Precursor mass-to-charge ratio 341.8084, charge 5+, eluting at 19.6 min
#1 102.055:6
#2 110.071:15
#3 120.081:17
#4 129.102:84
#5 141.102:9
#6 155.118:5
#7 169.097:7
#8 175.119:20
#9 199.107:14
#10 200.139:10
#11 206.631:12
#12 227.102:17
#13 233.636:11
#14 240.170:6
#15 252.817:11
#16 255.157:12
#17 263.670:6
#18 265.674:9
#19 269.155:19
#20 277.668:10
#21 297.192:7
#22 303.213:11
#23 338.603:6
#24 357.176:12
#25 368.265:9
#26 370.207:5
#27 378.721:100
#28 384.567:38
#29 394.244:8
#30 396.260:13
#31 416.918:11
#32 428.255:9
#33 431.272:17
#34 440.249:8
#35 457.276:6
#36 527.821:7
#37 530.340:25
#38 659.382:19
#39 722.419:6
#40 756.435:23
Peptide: KKEAPPAKVPEVQKGV
Match confidence: 90%
Mods: none | Molecular formula: C77H133N21O22 | Monoisotopic mass: 1703.9934 Da | Error: +7.1 ppm | Explained intensity: 68% | Organism: Homo sapiens | Neutral mass: 1704.006 Da
Peak identities: {"378.721": "y7(2+)", "129.102": "b2(2+)", "384.567": "y11(3+)", "530.340": "y5", "756.435": "y7", "269.155": "b5-NH3(2+)", "659.382": "y6", "431.272": "y4", "416.918": "y12(3+)", "200.139": "int AK", "277.668": "b5(2+)", "141.102": "int AP-CO", "428.255": "y8(2+)", "265.674": "y5(2+)", "440.249": "b4-NH3", "169.097": "int AP", "527.821": "y10(2+)", "102.055": "immonium E", "457.276": "b4", "722.419": "b7", "240.170": "b2-NH3", "370.207": "y7-NH3(2+)"}

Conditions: Material from Homo sapiens was analysed. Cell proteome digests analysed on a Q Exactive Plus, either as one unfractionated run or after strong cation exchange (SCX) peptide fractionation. Peptides were fragmented with HCD.